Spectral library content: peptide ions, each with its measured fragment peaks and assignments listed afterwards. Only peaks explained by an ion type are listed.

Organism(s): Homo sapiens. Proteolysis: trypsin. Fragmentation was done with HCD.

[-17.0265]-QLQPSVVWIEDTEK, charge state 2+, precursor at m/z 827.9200
101.072 [59] = imm. Q,
129.102 [16] = y1-18,
130.086 [9] = y1-17,
147.112 [13] = y1,
157.096 [11] = int. PS-28,
167.082 [17] = int. PS-18,
185.092 [33] = int. PS,
197.129 [57] = a2,
225.123 [45] = b2,
242.149 [14] = int. LQ,
266.150 [57] = int. PSV-18,
284.160 [39] = int. PSV,
286.155 [13] = int. VW,
353.181 [100] = b3,
377.203 [16] = y3,
383.227 [16] = int. PSVV,
492.229 [39] = y4,
621.278 [13] = y5,
734.357 [44] = y6,
920.434 [68] = y7,
1019.503 [42] = y8,
1302.651 [11] = y11
Match confidence: almost certain